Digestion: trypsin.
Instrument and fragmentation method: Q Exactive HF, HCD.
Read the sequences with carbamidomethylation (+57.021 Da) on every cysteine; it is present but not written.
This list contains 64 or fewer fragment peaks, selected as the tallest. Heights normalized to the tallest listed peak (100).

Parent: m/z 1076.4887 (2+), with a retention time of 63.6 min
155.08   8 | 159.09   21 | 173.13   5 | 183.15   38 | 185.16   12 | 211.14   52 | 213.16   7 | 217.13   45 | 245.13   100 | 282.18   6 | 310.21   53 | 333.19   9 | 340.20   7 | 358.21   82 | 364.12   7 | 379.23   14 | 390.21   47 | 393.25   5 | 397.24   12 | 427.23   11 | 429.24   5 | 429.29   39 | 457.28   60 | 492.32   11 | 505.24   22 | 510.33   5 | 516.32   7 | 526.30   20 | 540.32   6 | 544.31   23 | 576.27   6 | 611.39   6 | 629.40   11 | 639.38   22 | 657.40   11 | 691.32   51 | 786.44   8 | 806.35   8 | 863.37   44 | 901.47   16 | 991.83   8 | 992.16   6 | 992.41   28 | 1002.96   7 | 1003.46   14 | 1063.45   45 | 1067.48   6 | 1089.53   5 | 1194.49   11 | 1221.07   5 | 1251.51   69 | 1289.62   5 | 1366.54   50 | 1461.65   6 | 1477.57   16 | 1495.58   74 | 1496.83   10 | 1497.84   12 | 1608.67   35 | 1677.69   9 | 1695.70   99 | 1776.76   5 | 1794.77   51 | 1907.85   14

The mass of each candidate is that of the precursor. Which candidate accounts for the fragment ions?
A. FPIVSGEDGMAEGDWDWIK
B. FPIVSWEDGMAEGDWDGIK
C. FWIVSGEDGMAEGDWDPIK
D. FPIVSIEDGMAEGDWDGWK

Choice D, FPIVSIEDGMAEGDWDGWK. Looking at matched b and y ions, we get 9 for A, 9 for B, 1 for C and 27 for D.

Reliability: 0.99
What each peak is: 333.19 y2; 390.21 y3; 505.24 y4; 691.32 y5; 806.35 y6; 863.37 y7; 992.41 y8; 1063.45 y9; 1194.49 y10; 1251.51 y11; 1366.54 y12; 1495.58 y13; 1608.67 y14; 1695.70 y15; 1794.77 y16; 1907.85 y17; 1002.96 y18 2+; 245.13 b2; 358.21 b3; 457.28 b4; 544.31 b5; 657.40 b6; 786.44 b7; 901.47 b8; 1089.53 b10; 1289.62 b12; 1461.65 b14; 1477.57 y13-H2O; 1677.69 y15-H2O; 1776.76 y16-H2O; 340.20 b3-H2O; 526.30 b5-H2O; 639.38 b6-H2O; 217.13 a2; 429.29 a4; 516.32 a5; 629.40 a6; 1067.48 prec-H2O 2+; 183.15 int(PI-CO); 185.16 int(IV-CO); 211.14 int(PI); 213.16 int(IV); 310.21 int(PIV); 397.24 int(PIVS); 429.24 int(VSIE); 510.33 int(PIVSI); 159.09 immonium W; 1003.46 y18 2+ isotope